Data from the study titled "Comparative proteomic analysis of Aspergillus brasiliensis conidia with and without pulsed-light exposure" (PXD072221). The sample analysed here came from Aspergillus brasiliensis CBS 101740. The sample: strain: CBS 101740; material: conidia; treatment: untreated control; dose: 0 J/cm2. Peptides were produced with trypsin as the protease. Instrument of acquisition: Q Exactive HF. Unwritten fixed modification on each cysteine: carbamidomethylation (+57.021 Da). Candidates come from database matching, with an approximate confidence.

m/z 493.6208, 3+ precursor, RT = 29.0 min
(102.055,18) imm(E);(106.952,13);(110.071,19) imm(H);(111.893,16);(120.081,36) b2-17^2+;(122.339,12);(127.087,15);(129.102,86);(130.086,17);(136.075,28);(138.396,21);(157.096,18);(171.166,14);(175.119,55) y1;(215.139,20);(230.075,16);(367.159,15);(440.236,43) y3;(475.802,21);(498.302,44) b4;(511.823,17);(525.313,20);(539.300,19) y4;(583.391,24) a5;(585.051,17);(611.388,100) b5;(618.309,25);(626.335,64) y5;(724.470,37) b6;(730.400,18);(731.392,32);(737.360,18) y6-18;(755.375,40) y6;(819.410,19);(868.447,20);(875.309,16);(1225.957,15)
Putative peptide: VRELLLESVQHR 99%
Formula: C64H111N21O19; Precursor mass error: +2.7 ppm; Share of listed intensity explained: 50%; Backbone bonds with an ion: 7 of 11; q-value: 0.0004; Source protein: Glutamine amidotransferase type-2 domain-containing protein (ASPBRDRAFT_56754, A0A1L9UEC3); Location: 252-263; Species: Aspergillus brasiliensis; Neutral mass: 1477.841 Da; Order not shown by the fragments: V1-L4, Q10-H11